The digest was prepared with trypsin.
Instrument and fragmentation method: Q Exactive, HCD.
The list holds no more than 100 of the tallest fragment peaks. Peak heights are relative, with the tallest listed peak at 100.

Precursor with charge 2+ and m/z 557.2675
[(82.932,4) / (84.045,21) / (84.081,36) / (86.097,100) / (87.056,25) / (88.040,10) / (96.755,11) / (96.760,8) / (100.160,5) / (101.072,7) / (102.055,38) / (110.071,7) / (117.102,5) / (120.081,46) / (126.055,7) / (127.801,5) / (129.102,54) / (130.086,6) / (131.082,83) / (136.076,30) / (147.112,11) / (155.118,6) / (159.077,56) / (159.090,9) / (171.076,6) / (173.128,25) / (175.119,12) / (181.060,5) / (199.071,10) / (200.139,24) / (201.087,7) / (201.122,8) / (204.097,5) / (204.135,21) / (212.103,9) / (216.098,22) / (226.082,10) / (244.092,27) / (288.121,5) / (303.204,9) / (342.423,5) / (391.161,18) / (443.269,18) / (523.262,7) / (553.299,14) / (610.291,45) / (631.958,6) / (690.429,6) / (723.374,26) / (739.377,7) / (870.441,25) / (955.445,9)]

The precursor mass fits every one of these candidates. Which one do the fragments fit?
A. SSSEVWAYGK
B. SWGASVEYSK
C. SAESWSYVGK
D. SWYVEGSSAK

Candidate C. How many b and y ions match? 3 for A, 1 for B, 8 for C and 1 for D.

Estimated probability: 90%
Fragment annotation:
84.05,Imm-E-H2O
84.08,Imm-K-NH3
102.06,Imm-E
129.10,y1-H2O
130.09,y1-NH3
131.08,a2
136.08,Imm-Y
147.11,y1
159.08,b2
159.09,Imm-W
204.14,y2
288.12,b3
303.20,y3
553.30,y5
739.38,y6
955.45,y8